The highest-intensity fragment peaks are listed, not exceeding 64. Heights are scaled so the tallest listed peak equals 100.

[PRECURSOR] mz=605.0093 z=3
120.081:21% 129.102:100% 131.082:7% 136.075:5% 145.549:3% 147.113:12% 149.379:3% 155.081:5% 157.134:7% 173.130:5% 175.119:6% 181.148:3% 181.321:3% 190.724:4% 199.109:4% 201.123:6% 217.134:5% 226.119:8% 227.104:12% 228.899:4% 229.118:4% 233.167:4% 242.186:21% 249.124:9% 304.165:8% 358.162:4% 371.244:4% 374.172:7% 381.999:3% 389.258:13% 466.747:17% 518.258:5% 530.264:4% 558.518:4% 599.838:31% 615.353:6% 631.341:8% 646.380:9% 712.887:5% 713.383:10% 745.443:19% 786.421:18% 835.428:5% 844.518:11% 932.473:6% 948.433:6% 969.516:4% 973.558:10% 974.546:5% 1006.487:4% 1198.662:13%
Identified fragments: 120.081 = imm F, 129.102 = y1-H2O+, 147.113 = y1+, 242.186 = b2+, 358.162 = int VEE, 371.244 = b3-H2O+, 374.172 = int FPE, 389.258 = b3+, 599.838 = y10++, 615.353 = b5+, 646.380 = y5+, 712.887 = y12++, 745.443 = y6+, 786.421 = y13++, 844.518 = y7+, 969.516 = b8+, 973.558 = y8+, 1198.662 = y10+
Best match: LKFPEPQEVVEELKK
Probability correct: 0.99
Mods: none
Theoretical neutral mass: 1812.0033 Da
Mass error: +1.5 ppm
Bonds covered: 8 of 14
Taxon: Homo sapiens
Observed mass: 1812.006 Da
Residues whose order the peaks leave open: L1-K2, P4-E5, P6-Q7, E11-K14

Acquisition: The sample was sourced from Homo sapiens. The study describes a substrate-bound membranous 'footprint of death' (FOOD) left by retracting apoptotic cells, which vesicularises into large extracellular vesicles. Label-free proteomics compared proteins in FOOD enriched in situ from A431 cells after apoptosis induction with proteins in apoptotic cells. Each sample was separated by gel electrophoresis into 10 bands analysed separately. Recorded for this sample: strain: A431; treatment: BH3-mimetic cocktail (ABT-737 plus S63845); dose: 2.5 µM ABT-737, 0.5 µM S63845. The proteins underwent trypsin digestion. The mass spectrometer used was Orbitrap Eclipse, with HCD as the fragmentation method.